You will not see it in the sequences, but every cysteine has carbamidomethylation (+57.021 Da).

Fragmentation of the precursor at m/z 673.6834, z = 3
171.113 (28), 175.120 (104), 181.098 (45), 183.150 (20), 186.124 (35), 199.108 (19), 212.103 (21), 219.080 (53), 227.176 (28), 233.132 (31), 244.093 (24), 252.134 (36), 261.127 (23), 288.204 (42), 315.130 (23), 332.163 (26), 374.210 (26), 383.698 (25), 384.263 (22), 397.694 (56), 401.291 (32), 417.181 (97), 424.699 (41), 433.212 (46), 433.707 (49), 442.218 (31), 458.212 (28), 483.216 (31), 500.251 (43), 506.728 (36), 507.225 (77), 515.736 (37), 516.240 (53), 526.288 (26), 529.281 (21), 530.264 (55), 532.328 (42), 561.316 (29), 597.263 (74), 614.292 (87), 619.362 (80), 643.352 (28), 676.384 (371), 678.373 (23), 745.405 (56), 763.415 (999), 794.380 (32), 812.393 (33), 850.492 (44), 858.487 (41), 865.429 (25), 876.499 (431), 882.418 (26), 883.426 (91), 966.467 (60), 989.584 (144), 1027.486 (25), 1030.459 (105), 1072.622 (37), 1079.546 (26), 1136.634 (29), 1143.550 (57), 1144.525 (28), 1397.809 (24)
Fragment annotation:
* 175.120 = y1
* 288.204 = y2
* 401.291 = y3
* 532.328 = y4
* 619.362 = y5
* 676.384 = y6
* 763.415 = y7
* 876.499 = y8
* 989.584 = y9
* 186.124 = b2
* 500.251 = b5
* 614.292 = b6
* 812.393 = b8
* 883.426 = b9
* 442.218 = b9++
* 1030.459 = b10
* 515.736 = b10++
* 1143.550 = b11
* 384.263 = y3-NH3
* 745.405 = y7-H2O
* 858.487 = y8-H2O
* 1072.622 = y10-CH4SO
* 597.263 = b6-NH3
* 794.380 = b8-H2O
* 397.694 = b8-H2O++
* 433.212 = b9-H2O++
* 433.707 = b9-NH3++
* 966.467 = b10-CH4SO
* 506.728 = b10-H2O++
* 507.225 = b10-NH3++
* 1079.546 = b11-CH4SO
* 171.113 = int(PT-CO)
* 181.098 = int(PT-H2O)
* 199.108 = int(PT)
* 212.103 = int(NP)
* 219.080 = int(AM[+15.9949])
* 227.176 = int(LL)
* 233.132 = int(M[+15.9949]L-CO)
* 244.093 = int(DQ)
* 261.127 = int(M[+15.9949]L)
* 315.130 = int(DQA)
* 332.163 = int(AM[+15.9949]L)
* 374.210 = int(M[+15.9949]LL)
* 417.181 = int(PTAM[+15.9949])
* 530.264 = int(PTAM[+15.9949]L)
* 643.352 = int(PTAM[+15.9949]LL)
Candidates:
* GKDQANPTAM[+15.9949]LLSGSMLLR 99%
Elemental formula: C84H147N25O28S2
Theoretical neutral mass: 2018.0289 Da
Error: -0.3 ppm
Explained intensity: 88%
Cleavages seen: 14 of 18
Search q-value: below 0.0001
From protein: Isocitrate dehydrogenase [NAD] subunit 1, mitochondrial (FUG_LOCUS18700, A0A2H3GY98)
Precursor neutral mass: 2018.028 Da
Stretches of unproven order: G1-K2, D3-A5, P7-T8

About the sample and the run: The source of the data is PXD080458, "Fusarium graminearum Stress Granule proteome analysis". Sample: Fusarium graminearum. Experimental condition: extract: stress granule-enriched fraction. Enzyme: trypsin. The instrument used was Q Exactive.